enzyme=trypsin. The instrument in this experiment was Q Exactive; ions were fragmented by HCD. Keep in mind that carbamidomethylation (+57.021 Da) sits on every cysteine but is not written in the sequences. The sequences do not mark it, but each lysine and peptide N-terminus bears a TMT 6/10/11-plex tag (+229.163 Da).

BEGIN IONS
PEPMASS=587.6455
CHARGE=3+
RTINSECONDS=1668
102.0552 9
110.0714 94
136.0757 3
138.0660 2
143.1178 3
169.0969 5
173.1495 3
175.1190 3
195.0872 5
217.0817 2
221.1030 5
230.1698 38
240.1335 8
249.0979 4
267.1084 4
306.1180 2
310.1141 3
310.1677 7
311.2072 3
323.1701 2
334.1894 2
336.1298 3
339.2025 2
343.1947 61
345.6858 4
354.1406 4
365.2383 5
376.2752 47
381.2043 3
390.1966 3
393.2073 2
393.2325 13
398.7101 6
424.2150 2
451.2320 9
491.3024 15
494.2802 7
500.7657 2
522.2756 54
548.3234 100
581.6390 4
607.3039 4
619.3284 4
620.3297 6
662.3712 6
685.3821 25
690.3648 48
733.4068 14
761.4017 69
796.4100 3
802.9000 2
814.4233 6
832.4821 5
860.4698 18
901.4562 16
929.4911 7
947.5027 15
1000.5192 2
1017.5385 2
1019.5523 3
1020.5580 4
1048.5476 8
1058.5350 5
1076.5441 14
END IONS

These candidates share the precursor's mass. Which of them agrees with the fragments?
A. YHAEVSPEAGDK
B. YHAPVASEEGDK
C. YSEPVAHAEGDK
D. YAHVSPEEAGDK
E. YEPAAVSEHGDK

E fits best.

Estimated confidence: 0.99
Peak assignments: imm. E at 102.0552, imm. H at 110.0714, imm. Y at 136.0757, PA internal at 169.0969, HG internal at 195.0872, SE internal at 217.0817, tag ion at 230.1698, PAA internal at 240.1335, EH-H2O internal at 249.0979, EH internal at 267.1084, HGD internal at 310.1141, y4-H2O++ at 334.1894, SEH-H2O internal at 336.1298, PAAV internal at 339.2025, y4++ at 343.1947, SEH internal at 354.1406, a1 at 365.2383, y1 at 376.2752, b1 at 393.2325, y5-H2O++ at 398.7101, y6++ at 451.2320, y2 at 491.3024, a2 at 494.2802, y7++ at 500.7657, b2 at 522.2756, y3 at 548.3234, precursor-H2O+++ at 581.6390, b9++ at 607.3039, b3 at 619.3284, y10++ at 620.3297, a4 at 662.3712, y4 at 685.3821, b4 at 690.3648, a5 at 733.4068, b5 at 761.4017, y5-H2O at 796.4100, y5 at 814.4233, b6 at 860.4698, y6 at 901.4562, b7-H2O at 929.4911, b7 at 947.5027, y7 at 1000.5192, a8 at 1048.5476, b8-H2O at 1058.5350, b8 at 1076.5441